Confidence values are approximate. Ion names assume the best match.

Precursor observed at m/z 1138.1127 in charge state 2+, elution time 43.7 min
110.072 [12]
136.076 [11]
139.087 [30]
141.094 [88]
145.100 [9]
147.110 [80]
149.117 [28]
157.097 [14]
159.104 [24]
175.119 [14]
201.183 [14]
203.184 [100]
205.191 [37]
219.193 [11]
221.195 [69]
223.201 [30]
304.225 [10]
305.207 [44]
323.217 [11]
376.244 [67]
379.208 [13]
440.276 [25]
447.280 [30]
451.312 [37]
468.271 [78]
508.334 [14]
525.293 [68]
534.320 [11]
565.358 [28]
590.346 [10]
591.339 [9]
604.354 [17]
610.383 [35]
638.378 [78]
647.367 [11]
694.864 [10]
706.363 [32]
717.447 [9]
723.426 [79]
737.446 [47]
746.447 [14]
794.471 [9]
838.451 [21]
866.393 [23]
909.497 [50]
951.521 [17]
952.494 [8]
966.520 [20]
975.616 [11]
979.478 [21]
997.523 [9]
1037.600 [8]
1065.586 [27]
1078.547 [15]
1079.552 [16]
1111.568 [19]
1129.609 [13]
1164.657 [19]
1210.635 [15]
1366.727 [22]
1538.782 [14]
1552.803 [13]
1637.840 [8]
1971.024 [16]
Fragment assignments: 136.076 [imm Y]; 157.097 [internal VG]; 440.276 [a1+]; 451.312 [y1+]; 468.271 [b1+]; 508.334 [y2+]; 525.293 [b2+]; 565.358 [y3+]; 610.383 [a3+]; 638.378 [b3+]; 723.426 [y5+]; 737.446 [b4+]; 794.471 [b5+]; 838.451 [y6+]; 909.497 [b6+]; 966.520 [b7+]; 1065.586 [b8+]; 1111.568 [y8+]; 1129.609 [parent-NH3++]; 1164.657 [b9+]; 1210.635 [y9+]; 1366.727 [y11+]; 1538.782 [y13+]; 1552.803 [b12+]; 1637.840 [y14+]
Putative peptide: [+304.2054]-YGIVGDGVVC[+57.0215]IDGTGGK[+304.2054]
Assignment confidence: secure
PTMs: an iTRAQ 8-plex tag on the N-terminus, carbamidomethylation on C10 and an iTRAQ 8-plex tag on K17 | Theoretical neutral mass: 2274.2139 Da | Explained intensity: 43% | Cleavages seen: 14 of 16 | Cleavage: one end was not made by the enzyme | Residues whose order the peaks leave open: C10-I11, G13-T14

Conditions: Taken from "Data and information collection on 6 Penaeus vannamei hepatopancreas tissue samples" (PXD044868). Sample from Penaeus vannamei. Sample details: material: hepatopancreas; treatment: white spot syndrome virus infection; time: 12 h post infection. Proteins were proteolysed with trypsin. Which instrument? Q Exactive HF.